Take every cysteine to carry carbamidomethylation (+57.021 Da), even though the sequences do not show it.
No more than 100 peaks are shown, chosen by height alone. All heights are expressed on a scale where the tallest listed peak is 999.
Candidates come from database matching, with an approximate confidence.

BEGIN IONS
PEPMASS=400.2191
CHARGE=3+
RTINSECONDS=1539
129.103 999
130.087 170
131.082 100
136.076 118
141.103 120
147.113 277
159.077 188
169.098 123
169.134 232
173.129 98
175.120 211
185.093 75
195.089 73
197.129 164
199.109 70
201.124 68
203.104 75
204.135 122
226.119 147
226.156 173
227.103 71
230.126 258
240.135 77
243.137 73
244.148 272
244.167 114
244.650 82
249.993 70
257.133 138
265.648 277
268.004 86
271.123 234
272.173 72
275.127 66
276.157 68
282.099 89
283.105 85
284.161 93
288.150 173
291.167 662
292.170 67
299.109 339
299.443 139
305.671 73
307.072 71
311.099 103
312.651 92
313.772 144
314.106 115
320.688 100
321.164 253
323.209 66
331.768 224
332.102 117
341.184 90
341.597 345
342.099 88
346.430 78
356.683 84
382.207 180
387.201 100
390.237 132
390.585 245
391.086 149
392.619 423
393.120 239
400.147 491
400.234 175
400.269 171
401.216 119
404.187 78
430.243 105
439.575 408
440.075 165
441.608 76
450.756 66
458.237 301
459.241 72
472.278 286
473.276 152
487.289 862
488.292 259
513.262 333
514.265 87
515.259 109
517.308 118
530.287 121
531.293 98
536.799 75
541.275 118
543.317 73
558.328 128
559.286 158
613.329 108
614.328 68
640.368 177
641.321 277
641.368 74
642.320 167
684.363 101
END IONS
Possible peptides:
#1 MRPQQAPVSGK (99%)
Chemical formula: C50H87N17O15S
Theoretical neutral mass: 1197.6288 Da
Source protein: Golgin subfamily A member 7 (GOLGA7, Q7Z5G4)
Position in protein: 1-11
Protein's organism: Homo sapiens
Measured neutral mass: 1197.635 Da
Peak annotations: 129.103 -> y1-H2O; 130.087 -> y1-NH3; 147.113 -> y1; 204.135 -> y2; 244.148 -> y5(2+); 244.650 -> y5(2+)+i; 257.133 -> b4(2+); 271.123 -> b2-NH3; 284.161 -> int(PVS); 288.150 -> b2; 291.167 -> y3; 292.170 -> y3+i; 312.651 -> b5-NH3(2+); 321.164 -> b5(2+); 341.184 -> int(PVSG); 356.683 -> b6(2+); 390.237 -> y4; 487.289 -> y5; 488.292 -> y5+i; 513.262 -> b4; 514.265 -> b4+i; 558.328 -> y6; 613.329 -> a5; 614.328 -> a5+i; 641.321 -> b5; 642.320 -> b5+i

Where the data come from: Sample species: Homo sapiens. Sample details: strain: A375 melanoma cell line; material: cells; extract: streptavidin enrichment of biotinylated proteins. The digestion used trypsin. Fragmentation was carried out by HCD, with Q Exactive as the instrument.